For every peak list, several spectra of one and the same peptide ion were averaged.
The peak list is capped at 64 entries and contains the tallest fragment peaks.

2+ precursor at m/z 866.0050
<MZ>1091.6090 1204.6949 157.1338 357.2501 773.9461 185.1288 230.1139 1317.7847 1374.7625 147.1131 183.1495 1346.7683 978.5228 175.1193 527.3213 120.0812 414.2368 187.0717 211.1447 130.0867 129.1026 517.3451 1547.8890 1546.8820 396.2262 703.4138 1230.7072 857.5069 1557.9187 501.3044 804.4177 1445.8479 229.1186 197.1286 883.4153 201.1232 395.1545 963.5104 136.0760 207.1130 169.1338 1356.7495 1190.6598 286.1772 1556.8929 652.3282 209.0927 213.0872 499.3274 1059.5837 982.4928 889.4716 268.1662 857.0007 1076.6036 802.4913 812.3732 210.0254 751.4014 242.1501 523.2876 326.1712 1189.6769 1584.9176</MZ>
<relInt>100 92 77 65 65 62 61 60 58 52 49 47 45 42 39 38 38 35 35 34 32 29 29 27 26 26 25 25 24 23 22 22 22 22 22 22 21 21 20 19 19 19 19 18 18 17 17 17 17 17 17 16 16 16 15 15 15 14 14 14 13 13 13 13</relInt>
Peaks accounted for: 147.1131: y1, 357.2501: y3, 501.3044: y5, 652.3282: y6, 751.4014: y7, 978.5228: y9, 1091.6090: y10, 1204.6949: y11, 1317.7847: y12, 1445.8479: y13, 1546.8820: y14, 773.9461: y14(2+), 185.1288: b2, 286.1772: b3, 414.2368: b4, 527.3213: b5, 1230.7072: b11, 1374.7625: b13, 129.1026: y1-18, 130.0867: y1-17, 268.1662: b3-18, 396.2262: b4-18, 1356.7495: b13-18, 157.1338: a2, 499.3274: a5, 1346.7683: a13, 857.0007: precursor-18(2+), 183.1495: int(PI-28), 211.1447: int(PI), 230.1139: int(TQ), 242.1501: int(QL), 395.1545: int(VE[+21.9819]GS), 857.5069: precursor-18(2+)+i, 1547.8890: y14+i
Interpretation: AITQLILNLVEGSPIK and a sodium ion in place of a proton (+21.982 Da), position not fixed by the fragments [0.99]
Source protein: Bifunctional polymyxin resistance protein ArnA (arnA, P77398) | Position in protein: 511-526 | Taxon: Escherichia coli

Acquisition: The sample is from Escherichia coli. Fragmentation | HCD.